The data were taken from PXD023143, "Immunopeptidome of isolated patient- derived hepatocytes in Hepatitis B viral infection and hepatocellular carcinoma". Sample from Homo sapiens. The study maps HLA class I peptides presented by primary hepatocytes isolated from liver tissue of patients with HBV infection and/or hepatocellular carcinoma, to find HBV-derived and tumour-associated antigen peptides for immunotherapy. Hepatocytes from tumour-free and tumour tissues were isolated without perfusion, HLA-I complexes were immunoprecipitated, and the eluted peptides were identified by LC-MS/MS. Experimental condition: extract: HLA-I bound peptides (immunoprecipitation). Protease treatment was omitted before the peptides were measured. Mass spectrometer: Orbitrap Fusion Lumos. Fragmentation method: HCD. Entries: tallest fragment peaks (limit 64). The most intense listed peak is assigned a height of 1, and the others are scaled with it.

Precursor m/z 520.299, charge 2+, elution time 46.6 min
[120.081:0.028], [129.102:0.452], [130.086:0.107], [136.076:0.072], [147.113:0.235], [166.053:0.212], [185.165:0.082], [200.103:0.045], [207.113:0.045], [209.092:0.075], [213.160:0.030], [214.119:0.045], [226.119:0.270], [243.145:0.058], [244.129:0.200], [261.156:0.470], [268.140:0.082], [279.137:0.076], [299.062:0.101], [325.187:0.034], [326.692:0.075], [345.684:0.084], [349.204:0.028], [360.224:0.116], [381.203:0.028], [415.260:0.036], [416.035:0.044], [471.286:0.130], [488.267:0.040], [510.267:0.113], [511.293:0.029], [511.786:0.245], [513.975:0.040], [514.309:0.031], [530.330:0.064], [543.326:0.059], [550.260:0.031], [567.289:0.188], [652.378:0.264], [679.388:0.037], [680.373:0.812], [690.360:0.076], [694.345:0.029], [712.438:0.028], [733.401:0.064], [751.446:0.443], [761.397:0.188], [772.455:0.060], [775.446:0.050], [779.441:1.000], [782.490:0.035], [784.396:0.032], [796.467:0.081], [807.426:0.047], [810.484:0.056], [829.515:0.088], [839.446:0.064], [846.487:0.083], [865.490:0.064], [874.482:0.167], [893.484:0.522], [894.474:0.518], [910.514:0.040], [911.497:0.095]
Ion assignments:
779.441 b7
680.373 b6
893.484 b8
261.156 y2
129.102 y1-18
751.446 a7
652.378 a6
511.786 p-17^2
147.113 y1
244.129 y2-17
567.289 b5
360.224 y3
510.267 b4
130.086 y1-17
268.140 b2
185.165 int. IV-28
530.330 y5
865.490 a8
772.455 y7
243.145 y2-18
214.119 int. VN
550.260 b5-17
213.160 int. IV
511.293 p-18^2
Candidates, best first:
1. (-17.03)-QRLEGIVNK, probability 99%
Modified residues: cyclisation to pyroglutamate on the N-terminus; Share of listed intensity explained: 63%; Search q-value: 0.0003; Neutral mass: 1038.583 Da; Residues the ladder does not order: Q1-R2, L3-E4